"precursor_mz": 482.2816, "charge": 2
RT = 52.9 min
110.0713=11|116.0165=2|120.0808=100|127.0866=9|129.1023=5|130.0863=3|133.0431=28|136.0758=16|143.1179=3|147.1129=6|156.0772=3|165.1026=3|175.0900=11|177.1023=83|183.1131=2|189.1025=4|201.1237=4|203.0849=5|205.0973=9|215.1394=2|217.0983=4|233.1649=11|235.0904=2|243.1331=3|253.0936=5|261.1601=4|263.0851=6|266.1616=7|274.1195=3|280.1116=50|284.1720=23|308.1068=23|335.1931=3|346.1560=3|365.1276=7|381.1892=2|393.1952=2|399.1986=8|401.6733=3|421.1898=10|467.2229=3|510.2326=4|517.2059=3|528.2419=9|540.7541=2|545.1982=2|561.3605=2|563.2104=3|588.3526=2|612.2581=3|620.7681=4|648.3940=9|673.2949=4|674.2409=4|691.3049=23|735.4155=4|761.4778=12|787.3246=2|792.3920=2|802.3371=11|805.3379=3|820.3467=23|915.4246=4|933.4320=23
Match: AMLSLISTK
Confidence: 90%
Modifications: none | Chemical formula: C42H78N10O13S | Backbone bonds with an ion: 5 of 8 | Measured neutral mass: 962.549 Da | Residues the ladder does not order: A1-M2, S7-T8
Fragment matches:
ion	m/z
y1 +K	147.11
y3 +ST	335.19
y5 +LI	561.36
y6 +S	648.39
y7 +L	761.48
b2 +AM	203.08
y1-18	129.10
y1-17	130.09
a2	175.09
Looks chimeric with: GFC(cam)FLEYEDHK, charge 3, m/z 482.21; its peaks: b2 205.10, y2 284.17, b3 365.13, y3 399.20, y4 528.24, y5 691.30, y6 820.35, y7 933.43

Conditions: Material from Mus musculus was analysed. The sample: material: primary myoblasts; genotype: floxed control (Tnf flox); time: 2 days differentiation; extract: nuclear protein fraction. Digested with trypsin. Spectra were acquired by HCD fragmentation; the instrument was Orbitrap Exploris 480.